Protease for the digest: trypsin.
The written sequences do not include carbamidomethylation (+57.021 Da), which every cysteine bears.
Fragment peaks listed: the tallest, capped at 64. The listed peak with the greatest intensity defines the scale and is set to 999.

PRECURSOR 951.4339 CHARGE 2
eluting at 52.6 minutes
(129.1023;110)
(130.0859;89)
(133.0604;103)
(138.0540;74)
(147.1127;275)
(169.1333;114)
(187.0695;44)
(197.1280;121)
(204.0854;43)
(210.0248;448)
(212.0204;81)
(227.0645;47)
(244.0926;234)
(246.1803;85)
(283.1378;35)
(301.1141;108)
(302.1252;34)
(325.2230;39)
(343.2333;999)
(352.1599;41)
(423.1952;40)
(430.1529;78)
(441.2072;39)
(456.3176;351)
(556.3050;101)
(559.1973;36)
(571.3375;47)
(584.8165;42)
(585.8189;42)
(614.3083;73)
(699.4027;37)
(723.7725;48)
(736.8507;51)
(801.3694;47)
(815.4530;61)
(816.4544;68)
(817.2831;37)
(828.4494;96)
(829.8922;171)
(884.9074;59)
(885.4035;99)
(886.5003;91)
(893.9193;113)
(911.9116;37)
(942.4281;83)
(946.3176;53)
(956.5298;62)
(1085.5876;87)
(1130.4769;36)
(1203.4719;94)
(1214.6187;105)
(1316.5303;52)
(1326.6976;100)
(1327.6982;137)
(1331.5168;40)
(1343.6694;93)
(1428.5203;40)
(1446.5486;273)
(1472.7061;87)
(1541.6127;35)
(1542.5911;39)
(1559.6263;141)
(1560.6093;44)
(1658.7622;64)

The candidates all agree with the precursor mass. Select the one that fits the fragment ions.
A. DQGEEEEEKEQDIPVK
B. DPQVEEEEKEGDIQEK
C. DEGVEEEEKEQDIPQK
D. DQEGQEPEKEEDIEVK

A. How many b and y ions does each candidate match? 28 for A, 2 for B, 2 for C and 9 for D.

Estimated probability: 99%
Ions assigned: 129.10 y1-18, 130.09 y1-17, 147.11 y1, 169.13 internal-PV-28, 187.07 internal-GE, 197.13 internal-PV, 227.06 b2-17, 244.09 b2, 246.18 y2, 301.11 b3, 325.22 y3-18, 343.23 y3, 430.15 b4, 456.32 y4, 559.20 b5, 571.34 y5, 699.40 y6, 723.77 b12(2+), 736.85 y12(2+), 801.37 y13(2+), 817.28 b7, 828.45 y7, 829.89 y14(2+), 884.91 y15-18(2+), 885.40 y15-17(2+), 893.92 y15(2+), 942.43 p-18(2+), 946.32 b8, 956.53 y8, 1085.59 y9, 1203.47 b10, 1214.62 y10, 1331.52 b11, 1343.67 y11, 1428.52 b12-18, 1446.55 b12, 1472.71 y12, 1541.61 b13-18, 1542.59 b13-17, 1559.63 b13, 1658.76 y14